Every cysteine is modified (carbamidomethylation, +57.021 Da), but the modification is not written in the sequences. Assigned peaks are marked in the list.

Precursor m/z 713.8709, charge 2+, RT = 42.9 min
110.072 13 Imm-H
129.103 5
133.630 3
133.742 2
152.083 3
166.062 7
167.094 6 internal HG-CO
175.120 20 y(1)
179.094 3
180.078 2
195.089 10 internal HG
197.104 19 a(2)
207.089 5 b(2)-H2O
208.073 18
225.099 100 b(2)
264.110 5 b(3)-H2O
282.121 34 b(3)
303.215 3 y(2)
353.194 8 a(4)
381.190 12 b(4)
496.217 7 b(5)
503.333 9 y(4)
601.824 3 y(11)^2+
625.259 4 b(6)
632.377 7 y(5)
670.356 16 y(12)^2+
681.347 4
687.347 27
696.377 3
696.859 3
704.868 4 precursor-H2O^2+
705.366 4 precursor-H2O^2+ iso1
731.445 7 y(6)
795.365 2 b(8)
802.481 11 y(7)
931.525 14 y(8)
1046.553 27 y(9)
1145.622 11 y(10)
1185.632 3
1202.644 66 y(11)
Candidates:
  SHGVDEAVESLKR - near certain
Formula: C59H99N19O22; Monoisotopic mass: 1425.7212 Da; Precursor mass error: +4.2 ppm; Share of listed intensity explained: 83%; Bond coverage: 11 of 12; Protein match: Isocitrate dehydrogenase [NAD] subunit 1, mitochondrial (IDH1, A0A1D8PEM5); Position in protein: 79-91; Observed mass: 1425.727 Da; Stretches of unproven order: S10-L11

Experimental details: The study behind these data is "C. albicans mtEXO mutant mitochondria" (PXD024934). The sample material stems from Candida albicans. Sample details: material: isolated mitochondria; extract: FASP trypsin digest. Protein cleavage by trypsin. Spectra were recorded on LTQ Orbitrap Elite using HCD fragmentation.